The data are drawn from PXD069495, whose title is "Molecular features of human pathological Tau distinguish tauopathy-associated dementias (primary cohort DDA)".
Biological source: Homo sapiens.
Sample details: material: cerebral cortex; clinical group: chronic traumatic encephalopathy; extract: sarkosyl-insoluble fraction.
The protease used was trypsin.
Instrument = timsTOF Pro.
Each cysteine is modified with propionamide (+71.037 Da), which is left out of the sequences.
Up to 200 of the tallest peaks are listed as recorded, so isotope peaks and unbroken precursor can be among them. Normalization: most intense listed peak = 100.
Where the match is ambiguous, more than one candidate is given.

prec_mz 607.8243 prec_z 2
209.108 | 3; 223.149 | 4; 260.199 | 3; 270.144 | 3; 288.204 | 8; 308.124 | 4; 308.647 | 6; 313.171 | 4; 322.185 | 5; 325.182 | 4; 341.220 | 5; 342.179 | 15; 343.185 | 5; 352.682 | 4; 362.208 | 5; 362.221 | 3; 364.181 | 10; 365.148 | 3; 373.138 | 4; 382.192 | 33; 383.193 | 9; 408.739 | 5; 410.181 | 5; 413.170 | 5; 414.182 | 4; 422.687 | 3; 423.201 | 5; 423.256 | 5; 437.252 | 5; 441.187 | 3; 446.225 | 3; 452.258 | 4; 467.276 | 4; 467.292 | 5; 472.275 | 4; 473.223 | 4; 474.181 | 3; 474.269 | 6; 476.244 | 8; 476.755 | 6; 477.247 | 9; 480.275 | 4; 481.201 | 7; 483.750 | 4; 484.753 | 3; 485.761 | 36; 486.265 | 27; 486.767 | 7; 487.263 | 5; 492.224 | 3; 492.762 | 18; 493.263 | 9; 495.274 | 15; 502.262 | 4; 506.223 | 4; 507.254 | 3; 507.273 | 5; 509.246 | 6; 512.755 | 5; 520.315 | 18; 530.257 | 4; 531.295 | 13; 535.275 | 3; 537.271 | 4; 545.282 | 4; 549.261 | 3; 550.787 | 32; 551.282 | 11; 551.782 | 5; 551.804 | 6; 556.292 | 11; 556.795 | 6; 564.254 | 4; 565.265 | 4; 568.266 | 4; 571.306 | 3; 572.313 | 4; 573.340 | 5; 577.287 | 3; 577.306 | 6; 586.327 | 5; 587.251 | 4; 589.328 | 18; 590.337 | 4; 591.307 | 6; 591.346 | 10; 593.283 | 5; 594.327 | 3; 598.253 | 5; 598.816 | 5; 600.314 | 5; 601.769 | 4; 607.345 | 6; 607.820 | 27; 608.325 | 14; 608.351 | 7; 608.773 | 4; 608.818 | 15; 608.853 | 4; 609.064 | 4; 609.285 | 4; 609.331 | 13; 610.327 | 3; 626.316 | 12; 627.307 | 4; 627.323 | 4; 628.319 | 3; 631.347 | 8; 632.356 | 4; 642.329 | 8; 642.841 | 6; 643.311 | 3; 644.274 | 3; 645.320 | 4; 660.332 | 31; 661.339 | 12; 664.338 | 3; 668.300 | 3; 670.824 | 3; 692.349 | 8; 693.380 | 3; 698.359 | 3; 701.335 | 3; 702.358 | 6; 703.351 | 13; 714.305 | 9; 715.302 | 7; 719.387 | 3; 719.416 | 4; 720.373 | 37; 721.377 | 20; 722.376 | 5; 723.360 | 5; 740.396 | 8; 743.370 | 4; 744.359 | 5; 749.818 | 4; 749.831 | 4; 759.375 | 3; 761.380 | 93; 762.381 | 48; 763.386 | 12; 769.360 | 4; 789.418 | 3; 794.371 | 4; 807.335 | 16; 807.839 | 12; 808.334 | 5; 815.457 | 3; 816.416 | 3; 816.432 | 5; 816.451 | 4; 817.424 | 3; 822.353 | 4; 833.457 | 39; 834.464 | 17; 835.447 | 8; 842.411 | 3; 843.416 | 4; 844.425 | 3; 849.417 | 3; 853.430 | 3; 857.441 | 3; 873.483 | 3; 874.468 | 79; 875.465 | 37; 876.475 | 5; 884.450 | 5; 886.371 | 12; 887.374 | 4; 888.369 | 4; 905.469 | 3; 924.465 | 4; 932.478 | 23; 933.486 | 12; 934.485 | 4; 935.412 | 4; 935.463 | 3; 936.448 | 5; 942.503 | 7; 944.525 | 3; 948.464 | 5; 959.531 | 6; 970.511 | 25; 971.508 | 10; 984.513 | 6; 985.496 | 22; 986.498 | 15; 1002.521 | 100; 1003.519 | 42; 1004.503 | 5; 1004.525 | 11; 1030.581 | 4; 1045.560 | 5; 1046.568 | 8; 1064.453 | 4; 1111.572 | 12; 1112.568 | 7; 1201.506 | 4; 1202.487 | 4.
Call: IMHLMINNTK, confident
Mods: none | Calculated monoisotopic mass: 1213.6311 Da | Precursor error: +2.4 ppm | Matched intensity: 25% | Cleavages seen: 7 of 9 | Specificity: one end was not made by the enzyme
Peak labels:
y3	362.208
y4	476.244
y5	589.328
y6	720.373
y7	833.457
y8	970.511
y8^2	485.761
y9^2	551.282
b3	382.192
b4	495.274
b5	626.316
y6-18	702.358
y6-17	703.351
y7-17	816.432
y8-18^2	476.755
y8-17^2	477.247
b3-18	364.181
precursor-18^2	598.816
precursor^2	607.820
internal-INN	342.179
internal-INN iso1	343.185
b3 iso1	383.193
y8^2 iso1	486.265
y8^2 iso2	486.767
y9^2 iso1	551.782
y5 iso1	590.337
precursor^2 iso1	608.325
b5 iso1	627.323
y6 iso1	721.377
y6 iso2	722.376
y7 iso1	834.464
y8 iso1	971.508